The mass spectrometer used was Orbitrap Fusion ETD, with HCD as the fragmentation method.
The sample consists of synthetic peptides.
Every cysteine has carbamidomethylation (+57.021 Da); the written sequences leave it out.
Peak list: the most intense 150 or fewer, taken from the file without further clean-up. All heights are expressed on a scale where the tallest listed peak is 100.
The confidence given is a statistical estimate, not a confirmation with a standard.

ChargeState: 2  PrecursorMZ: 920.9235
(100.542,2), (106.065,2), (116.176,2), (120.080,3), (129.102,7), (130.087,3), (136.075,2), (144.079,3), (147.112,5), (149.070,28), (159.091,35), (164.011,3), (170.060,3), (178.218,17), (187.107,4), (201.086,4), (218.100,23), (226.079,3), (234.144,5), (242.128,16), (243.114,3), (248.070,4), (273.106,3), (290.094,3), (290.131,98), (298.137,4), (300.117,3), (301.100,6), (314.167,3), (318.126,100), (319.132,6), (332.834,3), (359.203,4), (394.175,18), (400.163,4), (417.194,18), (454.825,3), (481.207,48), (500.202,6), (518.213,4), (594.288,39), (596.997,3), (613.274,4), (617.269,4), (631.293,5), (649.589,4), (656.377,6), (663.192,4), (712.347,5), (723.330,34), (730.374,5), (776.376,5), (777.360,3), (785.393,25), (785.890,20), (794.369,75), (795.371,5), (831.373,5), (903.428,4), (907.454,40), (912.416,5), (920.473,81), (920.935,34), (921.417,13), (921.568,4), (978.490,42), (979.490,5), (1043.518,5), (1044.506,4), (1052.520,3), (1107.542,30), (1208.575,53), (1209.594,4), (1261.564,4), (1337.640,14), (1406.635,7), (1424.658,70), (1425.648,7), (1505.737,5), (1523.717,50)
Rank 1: WMVSETEAIAELSCSK
Certainty: 0.99
Close rivals: none found
Neutral mass: 1839.832 Da
Order taken from the database: W1-M2
Assigned peaks:
m/z 318.126: b2
m/z 290.131: a2
m/z 794.369: y7
m/z 1424.658: y13
m/z 1208.575: y11
m/z 1523.717: y14
m/z 481.207: y4
m/z 978.490: y9
m/z 907.454: y8
m/z 594.288: y5
m/z 159.091: imm. W
m/z 920.935: p²⁺
m/z 723.330: y6
m/z 1107.542: y10
m/z 417.194: b3
m/z 394.175: y3
m/z 1337.640: y12
m/z 1406.635: y13-H2O
m/z 1425.648: y13 isotope
m/z 129.102: y1-H2O
m/z 319.132: b2 isotope
m/z 234.144: y2
m/z 795.371: y7 isotope
m/z 912.416: p-NH3²⁺
m/z 979.490: y9 isotope
m/z 147.112: y1
m/z 187.107: internal VS
m/z 1209.594: y11 isotope
m/z 201.086: internal EA
m/z 248.070: internal SC
m/z 314.167: internal EAI
m/z 300.117: b2-H2O
m/z 130.087: y1-NH3